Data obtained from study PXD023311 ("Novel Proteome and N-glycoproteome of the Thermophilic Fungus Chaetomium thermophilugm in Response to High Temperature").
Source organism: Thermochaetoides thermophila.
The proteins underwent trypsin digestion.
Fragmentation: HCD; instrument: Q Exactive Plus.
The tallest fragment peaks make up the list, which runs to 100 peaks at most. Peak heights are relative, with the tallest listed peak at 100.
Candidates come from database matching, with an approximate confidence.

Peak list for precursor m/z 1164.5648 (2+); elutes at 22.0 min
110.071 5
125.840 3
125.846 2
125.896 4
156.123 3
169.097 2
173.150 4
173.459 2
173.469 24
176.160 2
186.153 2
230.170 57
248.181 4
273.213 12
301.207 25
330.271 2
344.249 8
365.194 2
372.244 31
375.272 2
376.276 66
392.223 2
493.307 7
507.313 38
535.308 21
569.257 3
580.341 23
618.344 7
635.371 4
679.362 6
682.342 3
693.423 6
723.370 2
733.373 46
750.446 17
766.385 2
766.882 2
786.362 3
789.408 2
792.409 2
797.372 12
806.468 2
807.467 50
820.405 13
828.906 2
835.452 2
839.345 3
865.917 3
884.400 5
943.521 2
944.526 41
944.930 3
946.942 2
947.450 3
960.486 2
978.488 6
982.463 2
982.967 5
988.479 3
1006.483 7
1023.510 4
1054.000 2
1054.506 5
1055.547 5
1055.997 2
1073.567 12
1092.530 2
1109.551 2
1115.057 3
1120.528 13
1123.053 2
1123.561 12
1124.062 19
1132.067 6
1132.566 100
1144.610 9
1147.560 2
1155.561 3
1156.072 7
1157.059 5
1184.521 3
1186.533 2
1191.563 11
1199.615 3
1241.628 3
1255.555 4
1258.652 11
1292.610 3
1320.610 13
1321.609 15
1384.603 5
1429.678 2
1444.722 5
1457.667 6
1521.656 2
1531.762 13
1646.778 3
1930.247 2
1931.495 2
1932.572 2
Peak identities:
110.071: imm. H
230.170: cleaved tag
273.213: a1+
301.207: b1+
344.249: a2+
365.194: HGGI internal
372.244: b2+
376.276: y1+
507.313: a3+
535.308: b3+
618.344: b4-CH4SO+
682.342: b4+
733.373: b5-CH4SO+
797.372: b5+
820.405: b6-CH4SO+
884.400: b6+
1006.483: b7-CH4SO+
1120.528: b8-CH4SO+
1184.521: b8+
1191.563: b9-CH4SO+
1255.555: b9+
1320.610: b10-CH4SO+
1321.609: b10-CH4SO+ M+1
1384.603: b10+
1457.667: b11-CH4SO+
1521.656: b11+
Candidate: [TMT6plex]-AAYM[Oxidation]DSWNAEHGGISN[Deamidated]K[TMT6plex] via the M+2 peak 85%; else [TMT6plex]-AAYM[Oxidation]DSWNAEHGGISNK[TMT6plex] via the M+3 peak 5%
A deamidated peptide is hard to tell from a heavier isotope of the unmodified one.
Monoisotopic mass: 2325.1101 Da
Share of listed intensity explained: 45%
From protein: Probable alpha/beta-glucosidase agdC (CTHT_0050770, G0SD45)
Order not fixed by the main ion series: W7-N8, G12-N16